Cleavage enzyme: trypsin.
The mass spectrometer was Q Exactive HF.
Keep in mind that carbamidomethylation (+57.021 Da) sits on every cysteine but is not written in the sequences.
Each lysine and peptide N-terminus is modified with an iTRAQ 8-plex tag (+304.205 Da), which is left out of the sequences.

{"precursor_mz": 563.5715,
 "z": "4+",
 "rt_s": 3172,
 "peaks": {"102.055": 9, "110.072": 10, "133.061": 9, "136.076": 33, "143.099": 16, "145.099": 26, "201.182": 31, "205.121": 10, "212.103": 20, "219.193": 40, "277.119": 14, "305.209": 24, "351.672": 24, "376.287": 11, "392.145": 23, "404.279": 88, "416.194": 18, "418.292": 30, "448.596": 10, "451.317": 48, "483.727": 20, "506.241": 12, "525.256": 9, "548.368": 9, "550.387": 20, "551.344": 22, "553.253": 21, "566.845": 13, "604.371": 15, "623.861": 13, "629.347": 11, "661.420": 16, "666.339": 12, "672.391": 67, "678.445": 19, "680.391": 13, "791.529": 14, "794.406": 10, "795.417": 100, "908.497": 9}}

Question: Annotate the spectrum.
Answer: 102.055 [E immonium], 110.072 [H immonium], 212.103 [int PN], 277.119 [int FE], 376.287 [a1], 392.145 [int FED], 404.279 [b1], 416.194 [int PNFG], 448.596 [y9+++], 451.317 [y1], 550.387 [y2], 551.344 [b2], 553.253 [int PNFGH], 566.845 [y7++], 623.861 [y8++], 661.420 [y3-NH3], 666.339 [int PNFGHI], 672.391 [y9++], 678.445 [y3], 680.391 [b3], 791.529 [y4], 795.417 [b4], 908.497 [b5]

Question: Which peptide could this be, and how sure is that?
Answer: VFEDLPNFGHIQVK (0.99)

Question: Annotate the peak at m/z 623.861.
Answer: m/z 623.861 corresponds to y8++, i.e. the last 8 residues (NFGHIQVK), charge 2+.